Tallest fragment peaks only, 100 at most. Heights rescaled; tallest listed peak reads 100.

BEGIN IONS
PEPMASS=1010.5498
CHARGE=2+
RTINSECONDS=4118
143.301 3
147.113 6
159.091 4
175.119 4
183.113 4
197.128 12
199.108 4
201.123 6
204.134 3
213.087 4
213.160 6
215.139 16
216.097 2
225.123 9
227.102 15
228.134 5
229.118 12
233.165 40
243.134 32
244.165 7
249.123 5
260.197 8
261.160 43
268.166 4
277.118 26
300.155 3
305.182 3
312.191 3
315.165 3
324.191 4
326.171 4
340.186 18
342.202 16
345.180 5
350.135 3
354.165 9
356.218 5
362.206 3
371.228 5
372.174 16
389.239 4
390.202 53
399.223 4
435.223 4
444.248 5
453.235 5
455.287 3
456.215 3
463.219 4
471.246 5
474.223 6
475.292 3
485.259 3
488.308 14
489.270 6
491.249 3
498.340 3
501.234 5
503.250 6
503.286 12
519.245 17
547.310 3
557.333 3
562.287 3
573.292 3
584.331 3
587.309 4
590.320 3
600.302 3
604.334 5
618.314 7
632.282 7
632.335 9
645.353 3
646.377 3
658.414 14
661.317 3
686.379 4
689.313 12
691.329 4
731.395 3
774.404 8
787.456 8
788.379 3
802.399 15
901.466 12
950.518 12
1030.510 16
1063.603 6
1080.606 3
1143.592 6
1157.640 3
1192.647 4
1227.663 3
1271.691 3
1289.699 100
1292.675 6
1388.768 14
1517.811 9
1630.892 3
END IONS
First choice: LFELEVPEIYEGIVEIK (prob. 0.99)
Calculated monoisotopic mass: 2019.0816 Da
Error: +1.7 ppm
Matched intensity: 73%
Order not shown by the fragments: L1-F2, G12-I13
Annotated peaks: 147.113 [y1]; 197.128 [internal VP]; 199.108 [internal PE-CO]; 201.123 [internal EV-CO]; 213.160 [internal IV]; 215.139 [internal EL-CO]; 225.123 [internal EL-H2O]; 227.102 [internal PE]; 229.118 [internal EV]; 233.165 [a2]; 243.134 [internal EL]; 249.123 [internal FE-CO]; 260.197 [y2]; 261.160 [b2]; 277.118 [internal FE]; 300.155 [internal EGI]; 324.191 [internal LEV-H2O]; 326.171 [internal EVP]; 340.186 [internal PEI]; 342.202 [internal LEV]; 350.135 [internal YEG]; 354.165 [internal ELE-H2O]; 362.206 [a3]; 371.228 [y3-H2O]; 372.174 [internal ELE]; 389.239 [y3]; 390.202 [b3]; 399.223 [internal EGIV]; 455.287 [internal IVEI]; 463.219 [internal IYEG]; 471.246 [internal ELEV]; 475.292 [a4]; 488.308 [y4]; 503.250 [internal PEIY]; 503.286 [b4]; 519.245 [internal FELE]; 645.353 [y11^2]; 658.414 [y6]; 686.379 [y12-NH3^2]; 689.313 [internal PEIYEG]; 731.395 [b6]; 787.456 [y7]; 950.518 [y8]; 1063.603 [y9]; 1192.647 [y10]; 1271.691 [y11-H2O]; 1289.699 [y11]; 1388.768 [y12]; 1517.811 [y13]; 1630.892 [y14]

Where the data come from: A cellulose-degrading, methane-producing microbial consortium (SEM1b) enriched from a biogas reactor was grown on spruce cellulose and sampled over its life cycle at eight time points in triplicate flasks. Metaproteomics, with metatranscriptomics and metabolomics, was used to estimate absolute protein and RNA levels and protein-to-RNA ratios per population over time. Conditions of this sample: organism: SEM1b microbial consortium (Ruminiclostridium thermocellum, Coprothermobacter proteolyticus, Methanothermobacter thermautotrophicus and others); material: cells from culture; medium: spruce cellulose medium; time: 23 h. Peptides were generated by digestion with trypsin. How were the spectra acquired? On Q Exactive, using HCD.